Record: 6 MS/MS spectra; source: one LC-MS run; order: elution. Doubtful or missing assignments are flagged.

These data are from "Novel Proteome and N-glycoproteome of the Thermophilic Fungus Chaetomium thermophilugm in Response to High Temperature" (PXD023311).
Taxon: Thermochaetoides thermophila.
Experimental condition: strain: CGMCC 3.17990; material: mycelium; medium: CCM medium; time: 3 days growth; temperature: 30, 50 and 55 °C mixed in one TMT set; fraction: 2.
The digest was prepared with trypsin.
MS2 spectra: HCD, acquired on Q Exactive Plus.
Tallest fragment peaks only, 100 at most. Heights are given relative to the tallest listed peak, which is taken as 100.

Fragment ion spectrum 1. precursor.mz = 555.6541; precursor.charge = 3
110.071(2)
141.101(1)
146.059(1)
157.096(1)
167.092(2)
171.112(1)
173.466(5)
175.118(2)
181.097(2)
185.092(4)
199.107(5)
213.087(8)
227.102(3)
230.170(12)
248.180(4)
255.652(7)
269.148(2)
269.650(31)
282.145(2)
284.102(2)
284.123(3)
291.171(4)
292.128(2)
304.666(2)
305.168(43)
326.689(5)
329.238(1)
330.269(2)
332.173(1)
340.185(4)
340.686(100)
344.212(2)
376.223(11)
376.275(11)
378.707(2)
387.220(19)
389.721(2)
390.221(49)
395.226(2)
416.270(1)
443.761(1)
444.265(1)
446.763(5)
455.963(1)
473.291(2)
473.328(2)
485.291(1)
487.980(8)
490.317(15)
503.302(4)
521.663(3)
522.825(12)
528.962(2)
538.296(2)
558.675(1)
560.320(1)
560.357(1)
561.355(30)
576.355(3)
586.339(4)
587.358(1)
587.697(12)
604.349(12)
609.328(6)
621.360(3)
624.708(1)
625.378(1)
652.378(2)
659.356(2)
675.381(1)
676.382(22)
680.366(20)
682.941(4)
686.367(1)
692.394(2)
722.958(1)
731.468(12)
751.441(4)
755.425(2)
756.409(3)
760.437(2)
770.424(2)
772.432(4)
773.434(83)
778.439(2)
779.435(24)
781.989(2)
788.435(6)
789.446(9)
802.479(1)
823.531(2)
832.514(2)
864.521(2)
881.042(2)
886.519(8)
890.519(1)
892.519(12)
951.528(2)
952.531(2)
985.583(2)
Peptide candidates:
1) [TMT6plex]-NH[Carbamidomethyl]AAVLPDANK[TMT6plex] (confidence 0.90)
Formula: C67[13C]8H123N19[15N]2O21
Share of listed intensity explained: 72%
Organism: Chaetomium thermophilum
Order taken from the database: none
Peaks accounted for:
- Imm-H, 110.07
- int(AV), 171.11
- int(PD-CO), 185.09
- int(PD), 213.09
- intact tag, 230.17
- b2++, 269.65
- int(PDA), 284.12
- b3++, 305.17
- b4-NH3++, 332.17
- b4++, 340.69
- b1, 344.21
- y1, 376.28
- y5-NH3++, 378.71
- y5++, 387.22
- b5++, 390.22
- y6++, 443.76
- y6++ isotope, 444.27
- b6++, 446.76
- y2-NH3, 473.29
- y2, 490.32
- b2, 538.30
- y3, 561.36
- b3, 609.33
- y4-NH3, 659.36
- y4, 676.38
- b4, 680.37
- a5, 751.44
- y5-H2O, 755.43
- y5-NH3, 756.41
- y5, 773.43
- b5, 779.44
- a6, 864.52
- y6, 886.52
- b6, 892.52
- y7, 985.58

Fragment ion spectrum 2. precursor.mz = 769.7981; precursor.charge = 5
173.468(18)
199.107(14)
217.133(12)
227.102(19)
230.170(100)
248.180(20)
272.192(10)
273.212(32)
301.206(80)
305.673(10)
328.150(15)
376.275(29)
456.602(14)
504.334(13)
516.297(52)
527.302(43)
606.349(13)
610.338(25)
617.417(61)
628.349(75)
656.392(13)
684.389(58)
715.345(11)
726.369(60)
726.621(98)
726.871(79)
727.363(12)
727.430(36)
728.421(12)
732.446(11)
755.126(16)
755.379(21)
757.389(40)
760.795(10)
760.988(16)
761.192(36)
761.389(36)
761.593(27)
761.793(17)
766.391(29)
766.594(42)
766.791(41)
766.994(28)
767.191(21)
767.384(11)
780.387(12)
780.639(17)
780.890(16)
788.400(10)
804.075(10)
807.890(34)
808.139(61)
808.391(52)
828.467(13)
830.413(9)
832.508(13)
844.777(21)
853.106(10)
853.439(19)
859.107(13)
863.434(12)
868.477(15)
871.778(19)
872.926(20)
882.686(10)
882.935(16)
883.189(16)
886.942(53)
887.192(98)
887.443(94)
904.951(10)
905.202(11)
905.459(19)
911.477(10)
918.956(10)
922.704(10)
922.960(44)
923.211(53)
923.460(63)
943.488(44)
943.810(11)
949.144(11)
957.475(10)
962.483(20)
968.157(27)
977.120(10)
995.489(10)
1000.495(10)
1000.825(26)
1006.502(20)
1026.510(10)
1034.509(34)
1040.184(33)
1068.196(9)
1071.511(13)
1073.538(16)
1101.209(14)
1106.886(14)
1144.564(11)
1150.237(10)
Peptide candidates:
1) [TMT6plex]-APETVTN[Deamidated]GNTGFRPQANMTMERPRPEDLQK[TMT6plex] (confidence 0.75)
2) [TMT6plex]-APETVTNGNTGFRPQANMTMERPRPEDLQK[TMT6plex] as its M+1 isotope (confidence 0.15)
3) something unlisted (confidence 0.10)
The extra dalton could be deamidation or an isotope peak.
Organism: Chaetomium thermophilum
Peaks accounted for (first sequence):
- intact tag, 230.17
- a1, 273.21
- b1, 301.21
- int(PET), 328.15
- y1, 376.28
- y9+++, 456.60
- y2, 504.33
- b3, 527.30
- y8++, 606.35
- b4-H2O, 610.34
- y3, 617.42
- b4, 628.35
- y4, 732.45
- y17+++, 757.39
- parent-NH3^5, 766.39
- parent-NH3^5 isotope, 766.59
- parent-NH3^5 2nd isotope, 766.79
- parent-NH3^5 3rd isotope, 766.99
- b13++, 788.40
- b6, 828.47
- b7, 943.49
- y22+++, 949.14
- y23+++, 968.16
- b25+++, 995.49
- y24+++, 1006.50
- y25+++, 1040.18
- y27+++, 1106.89

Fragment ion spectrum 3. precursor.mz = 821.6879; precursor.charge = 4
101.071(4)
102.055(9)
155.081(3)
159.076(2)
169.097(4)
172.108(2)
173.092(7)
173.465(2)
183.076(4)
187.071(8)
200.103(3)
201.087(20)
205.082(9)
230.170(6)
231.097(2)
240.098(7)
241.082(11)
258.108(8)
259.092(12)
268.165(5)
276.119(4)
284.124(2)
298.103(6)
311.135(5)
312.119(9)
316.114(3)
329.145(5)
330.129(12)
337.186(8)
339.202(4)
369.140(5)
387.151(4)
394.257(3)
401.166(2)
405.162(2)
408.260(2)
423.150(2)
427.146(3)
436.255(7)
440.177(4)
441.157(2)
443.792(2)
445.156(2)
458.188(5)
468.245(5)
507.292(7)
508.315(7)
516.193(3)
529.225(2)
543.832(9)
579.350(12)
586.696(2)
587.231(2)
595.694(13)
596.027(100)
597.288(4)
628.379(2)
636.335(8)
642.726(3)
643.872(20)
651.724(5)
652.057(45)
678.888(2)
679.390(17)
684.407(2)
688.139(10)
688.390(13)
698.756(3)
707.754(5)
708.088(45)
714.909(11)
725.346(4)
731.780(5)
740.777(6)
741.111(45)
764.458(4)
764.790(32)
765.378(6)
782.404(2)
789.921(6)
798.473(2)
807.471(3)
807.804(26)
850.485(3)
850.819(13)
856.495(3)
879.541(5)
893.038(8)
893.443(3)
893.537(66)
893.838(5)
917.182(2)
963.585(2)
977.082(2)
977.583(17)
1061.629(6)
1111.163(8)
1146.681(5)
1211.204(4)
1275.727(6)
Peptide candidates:
1) [TMT6plex]-K[TMT6plex]AEVEAAEAAK[TMT6plex]PAPAVAEEQAEEADA as its M+1 isotope (confidence 0.99)
Formula: C133[13C]12H235N32[15N]3O50
Share of listed intensity explained: 81%
Organism: Chaetomium thermophilum
Order taken from the database: K1-E3, Q20-A21, D25-A26
Peaks accounted for:
- Imm-Q, 101.07
- Imm-E, 102.06
- int(PA), 169.10
- int(QA-CO), 172.11
- int(AE-CO), 173.09
- int(AE-H2O), 183.08
- y2-H2O, 187.07
- int(QA), 200.10
- int(AE), 201.09
- y2, 205.08
- intact tag, 230.17
- int(EE-CO), 231.10
- int(EE-H2O), 241.08
- y3-H2O, 258.11
- int(EE), 259.09
- int(PAV), 268.17
- y3, 276.12
- int(EAD-H2O), 298.10
- int(EQA-H2O), 311.14
- int(AEE-H2O), 312.12
- int(EAD), 316.11
- int(EQA), 329.15
- int(AEE), 330.13
- int(PAPA), 337.19
- int(APAV), 339.20
- y4-H2O, 387.15
- b3++, 394.26
- int(EAAE), 401.17
- y4, 405.16
- int(PAPAV), 436.26
- b4++, 443.79
- int(EEAD), 445.16
- int(AEEQ), 458.19
- int(PAVAE), 468.25
- int(PAPAVA), 507.29
- b5++, 508.32
- y5-H2O, 516.19
- b6++, 543.83
- b7++, 579.35
- y6-H2O, 587.23
- b11+++, 596.03
- int(PAVAEE), 597.29
- b12+++, 628.38
- b8++, 643.87
- b13+++, 652.06
- b9++, 679.39
- b14+++, 684.41
- b15+++, 708.09
- b10++, 714.91
- b16+++, 741.11
- b17+++, 764.79
- b18+++, 807.80
- b19+++, 850.82
- b11++, 893.54
- b21+++, 917.18
- b13++, 977.58
- b15++, 1061.63
- b16++, 1111.16
- b17++, 1146.68
- b18++, 1211.20
- b19++, 1275.73

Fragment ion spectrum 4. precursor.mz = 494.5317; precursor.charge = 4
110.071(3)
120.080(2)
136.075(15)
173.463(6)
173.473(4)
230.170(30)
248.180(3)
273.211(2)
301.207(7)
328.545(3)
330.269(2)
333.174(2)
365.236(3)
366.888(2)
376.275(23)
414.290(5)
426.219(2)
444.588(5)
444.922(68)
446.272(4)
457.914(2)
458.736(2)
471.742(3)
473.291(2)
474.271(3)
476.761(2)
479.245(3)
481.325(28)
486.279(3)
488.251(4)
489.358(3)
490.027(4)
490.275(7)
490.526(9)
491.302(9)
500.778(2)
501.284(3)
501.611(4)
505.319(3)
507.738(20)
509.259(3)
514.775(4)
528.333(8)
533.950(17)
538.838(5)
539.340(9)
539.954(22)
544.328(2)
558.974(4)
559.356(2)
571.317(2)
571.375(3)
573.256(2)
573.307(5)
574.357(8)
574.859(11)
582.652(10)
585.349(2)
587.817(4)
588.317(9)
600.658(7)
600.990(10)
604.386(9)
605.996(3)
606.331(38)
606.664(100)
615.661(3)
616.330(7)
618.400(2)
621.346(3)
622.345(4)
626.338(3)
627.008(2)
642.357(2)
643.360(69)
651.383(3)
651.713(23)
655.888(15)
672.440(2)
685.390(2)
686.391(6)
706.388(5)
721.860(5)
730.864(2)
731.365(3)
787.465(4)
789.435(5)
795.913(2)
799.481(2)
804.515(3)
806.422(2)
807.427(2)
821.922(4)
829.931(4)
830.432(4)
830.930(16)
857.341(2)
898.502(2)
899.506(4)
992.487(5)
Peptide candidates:
1) [TMT6plex]-ALNDYADK[TMT6plex]LDK[TMT6plex] with a sodium ion in place of a proton (+21.982 Da) (unlocalised) (confidence 0.90)
Organism: Chaetomium thermophilum
Peaks accounted for:
- Imm-Y, 136.08
- intact tag, 230.17
- a1, 273.21
- b1, 301.21
- y5+++, 366.89
- y1, 376.28
- b2, 414.29
- y7+++, 444.92
- y2-H2O, 473.29
- y2-NH3, 474.27
- y4++, 481.33
- parent-H2O++++, 490.03
- parent-NH3++++, 490.28
- parent-NH3++++ isotope, 490.53
- y2, 491.30
- b3, 528.33
- y10+++, 558.97
- y6++, 585.35
- y3, 604.39
- b4-NH3, 626.34
- b4, 643.36
- b5, 806.42

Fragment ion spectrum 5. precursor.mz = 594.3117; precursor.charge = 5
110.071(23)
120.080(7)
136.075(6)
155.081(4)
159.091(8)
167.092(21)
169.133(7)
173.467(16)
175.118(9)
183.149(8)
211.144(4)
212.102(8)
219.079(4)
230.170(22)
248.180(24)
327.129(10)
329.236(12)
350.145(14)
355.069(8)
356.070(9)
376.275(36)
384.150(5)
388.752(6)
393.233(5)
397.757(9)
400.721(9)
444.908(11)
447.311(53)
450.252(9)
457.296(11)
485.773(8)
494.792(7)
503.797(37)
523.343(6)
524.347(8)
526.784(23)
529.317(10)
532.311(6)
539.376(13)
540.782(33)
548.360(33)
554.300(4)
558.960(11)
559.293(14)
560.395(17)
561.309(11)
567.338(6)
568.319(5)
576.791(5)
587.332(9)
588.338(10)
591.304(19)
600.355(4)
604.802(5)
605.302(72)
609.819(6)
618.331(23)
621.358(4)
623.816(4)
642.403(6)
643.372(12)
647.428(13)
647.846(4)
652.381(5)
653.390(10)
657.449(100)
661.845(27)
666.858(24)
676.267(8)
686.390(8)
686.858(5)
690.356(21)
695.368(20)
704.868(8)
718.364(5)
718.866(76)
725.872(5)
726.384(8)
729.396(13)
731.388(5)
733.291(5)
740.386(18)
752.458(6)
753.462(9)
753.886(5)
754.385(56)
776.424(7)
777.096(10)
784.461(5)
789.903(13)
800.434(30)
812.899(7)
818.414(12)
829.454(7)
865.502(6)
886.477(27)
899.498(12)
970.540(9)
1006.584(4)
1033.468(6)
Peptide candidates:
1) [TMT6plex]-VGAWWGH[Carbamidomethyl]EIGGAAGPNDPDHPIAK[TMT6plex] (confidence 0.85)
2) something unlisted (confidence 0.15)
Formula: C129[13C]8H201N35[15N]2O37
Share of listed intensity explained: 60%
Organism: Chaetomium thermophilum
Order taken from the database: G2-A3, P18-D19
Peaks accounted for:
- Imm-H, 110.07
- int(GP), 155.08
- Imm-W, 159.09
- int(PI-CO), 183.15
- int(PI), 211.14
- int(PN), 212.10
- intact tag, 230.17
- int(PND), 327.13
- b1, 329.24
- int(PDH), 350.15
- y1, 376.28
- int(GPND), 384.15
- y5++, 397.76
- y10+++, 444.91
- y2, 447.31
- b3, 457.30
- y7-H2O++, 494.79
- y7++, 503.80
- b7++, 540.78
- y3, 560.40
- y8++, 561.31
- b8++, 605.30
- y9-NH3++, 609.82
- y9++, 618.33
- b4, 643.37
- y4, 657.45
- b9++, 661.85
- y10++, 666.86
- int(PNDPDH), 676.27
- y11-NH3++, 686.86
- b10++, 690.36
- y11++, 695.37
- b11++, 718.87
- b12++, 754.39
- b13++, 789.90
- b14++, 818.41
- b5, 829.45
- b6, 886.48
- y7, 1006.58

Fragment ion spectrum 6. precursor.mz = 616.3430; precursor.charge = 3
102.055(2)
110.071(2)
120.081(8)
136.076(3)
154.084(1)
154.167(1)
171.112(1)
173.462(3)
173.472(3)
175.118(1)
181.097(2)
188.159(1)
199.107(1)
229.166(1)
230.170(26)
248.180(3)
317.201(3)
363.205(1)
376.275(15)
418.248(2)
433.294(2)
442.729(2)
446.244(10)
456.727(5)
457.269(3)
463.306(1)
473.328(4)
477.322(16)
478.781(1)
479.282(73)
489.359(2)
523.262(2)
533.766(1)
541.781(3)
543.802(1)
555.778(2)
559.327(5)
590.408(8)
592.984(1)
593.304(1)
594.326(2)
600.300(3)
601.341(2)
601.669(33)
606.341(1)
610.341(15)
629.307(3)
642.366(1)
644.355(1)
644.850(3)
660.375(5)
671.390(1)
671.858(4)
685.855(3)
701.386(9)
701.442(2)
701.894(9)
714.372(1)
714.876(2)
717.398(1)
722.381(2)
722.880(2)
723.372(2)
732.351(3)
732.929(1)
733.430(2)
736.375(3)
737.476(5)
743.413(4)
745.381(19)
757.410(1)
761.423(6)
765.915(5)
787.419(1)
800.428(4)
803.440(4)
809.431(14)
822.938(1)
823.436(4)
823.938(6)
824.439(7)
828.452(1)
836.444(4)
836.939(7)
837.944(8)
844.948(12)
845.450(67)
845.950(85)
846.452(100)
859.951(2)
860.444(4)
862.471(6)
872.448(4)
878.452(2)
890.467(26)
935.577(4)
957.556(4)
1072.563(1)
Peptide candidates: unidentified